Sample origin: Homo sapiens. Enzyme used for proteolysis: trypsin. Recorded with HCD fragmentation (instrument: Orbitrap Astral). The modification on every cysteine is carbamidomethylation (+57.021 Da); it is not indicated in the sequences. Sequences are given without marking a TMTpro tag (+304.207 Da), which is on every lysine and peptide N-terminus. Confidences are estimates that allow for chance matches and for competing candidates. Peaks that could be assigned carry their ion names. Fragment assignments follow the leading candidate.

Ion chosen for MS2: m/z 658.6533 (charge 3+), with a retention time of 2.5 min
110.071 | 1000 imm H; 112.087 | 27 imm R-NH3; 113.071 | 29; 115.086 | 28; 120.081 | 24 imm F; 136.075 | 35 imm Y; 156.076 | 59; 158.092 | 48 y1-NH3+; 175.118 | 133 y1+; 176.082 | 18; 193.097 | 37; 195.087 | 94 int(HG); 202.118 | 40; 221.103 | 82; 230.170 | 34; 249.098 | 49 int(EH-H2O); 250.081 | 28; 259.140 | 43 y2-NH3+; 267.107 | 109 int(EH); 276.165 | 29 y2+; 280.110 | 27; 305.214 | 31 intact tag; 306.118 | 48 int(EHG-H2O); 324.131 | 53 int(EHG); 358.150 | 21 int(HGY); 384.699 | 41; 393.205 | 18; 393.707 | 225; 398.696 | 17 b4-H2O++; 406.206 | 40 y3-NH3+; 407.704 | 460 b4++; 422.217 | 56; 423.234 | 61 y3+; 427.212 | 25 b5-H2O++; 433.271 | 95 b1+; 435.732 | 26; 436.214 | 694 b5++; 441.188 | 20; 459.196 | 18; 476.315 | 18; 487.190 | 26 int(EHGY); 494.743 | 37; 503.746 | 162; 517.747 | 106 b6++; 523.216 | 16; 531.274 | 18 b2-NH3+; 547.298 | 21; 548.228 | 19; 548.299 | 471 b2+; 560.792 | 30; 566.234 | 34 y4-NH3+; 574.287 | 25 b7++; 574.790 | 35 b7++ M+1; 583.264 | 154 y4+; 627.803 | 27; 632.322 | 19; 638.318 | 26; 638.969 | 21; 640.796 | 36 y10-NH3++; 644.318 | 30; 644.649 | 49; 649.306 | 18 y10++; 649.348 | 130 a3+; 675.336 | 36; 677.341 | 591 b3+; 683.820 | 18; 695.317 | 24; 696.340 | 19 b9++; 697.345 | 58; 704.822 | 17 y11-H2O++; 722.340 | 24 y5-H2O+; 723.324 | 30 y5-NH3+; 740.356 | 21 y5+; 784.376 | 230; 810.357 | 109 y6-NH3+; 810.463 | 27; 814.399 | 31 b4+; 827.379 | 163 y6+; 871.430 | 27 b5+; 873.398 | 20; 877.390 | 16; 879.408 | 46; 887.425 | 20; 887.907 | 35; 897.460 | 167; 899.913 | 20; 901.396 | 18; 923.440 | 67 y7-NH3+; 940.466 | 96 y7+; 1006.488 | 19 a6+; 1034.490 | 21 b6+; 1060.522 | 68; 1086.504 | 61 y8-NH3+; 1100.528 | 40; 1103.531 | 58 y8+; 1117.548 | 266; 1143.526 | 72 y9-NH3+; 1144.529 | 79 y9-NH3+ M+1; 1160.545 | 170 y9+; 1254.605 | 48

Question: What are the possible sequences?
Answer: QDEHGYISR(+0.98)CFTR - very likely, 90%

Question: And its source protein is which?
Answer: Heat shock protein beta-1 (HSPB1, P04792), residues 128 to 140.

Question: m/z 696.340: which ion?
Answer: You are looking at b9++ at m/z 696.340, which corresponds to the first 9 residues (QDEHGYISR), charge 2+.